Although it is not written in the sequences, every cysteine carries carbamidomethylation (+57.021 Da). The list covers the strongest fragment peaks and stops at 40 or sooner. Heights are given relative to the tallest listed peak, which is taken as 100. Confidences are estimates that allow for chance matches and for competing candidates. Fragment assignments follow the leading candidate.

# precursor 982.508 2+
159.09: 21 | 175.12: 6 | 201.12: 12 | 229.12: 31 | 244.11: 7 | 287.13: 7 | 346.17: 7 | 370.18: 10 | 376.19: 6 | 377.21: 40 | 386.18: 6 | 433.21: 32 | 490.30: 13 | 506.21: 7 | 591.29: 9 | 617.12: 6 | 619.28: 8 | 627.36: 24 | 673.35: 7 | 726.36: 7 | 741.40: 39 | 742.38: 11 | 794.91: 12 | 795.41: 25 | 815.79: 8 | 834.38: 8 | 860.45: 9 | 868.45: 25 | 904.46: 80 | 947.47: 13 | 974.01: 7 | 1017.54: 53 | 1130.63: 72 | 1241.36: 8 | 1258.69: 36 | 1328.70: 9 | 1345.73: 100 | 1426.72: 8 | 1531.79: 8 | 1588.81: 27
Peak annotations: {"y1": 175.12, "y3": 377.21, "y4": 490.30, "y5": 627.36, "y6": 741.40, "y7": 904.46, "y8": 1017.54, "y9": 1130.63, "y10": 1258.69, "y11": 1345.73, "y11++": 673.35, "y12": 1531.79, "y13": 1588.81, "y13++": 794.91, "y14++": 868.45, "b2": 229.12, "b3": 376.19, "b4": 433.21, "b5": 619.28, "b7": 834.38, "b8": 947.47, "y11-NH3": 1328.70, "a2": 201.12, "a5": 591.29, "p-NH3++": 974.01, "internal GW": 244.11, "imm. W": 159.09}
First choice: DLFGWSQLIYNHITTR
Conf.: 0.99
Elemental formula: C91H134N24O25
Calculated monoisotopic mass: 1962.9952 Da
Cleavages seen: 13 of 15
Observed mass: 1963.001 Da
Residues the ladder does not order: D1-L2

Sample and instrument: Taxon: Homo sapiens. Conditions of this sample: run type: fraction series; strain: Hep3B; material: cells; health: hepatocellular carcinoma; method: Q Exactive, data-dependent LC-MS/MS; fraction: fraction 23. Fragmentation was done with HCD.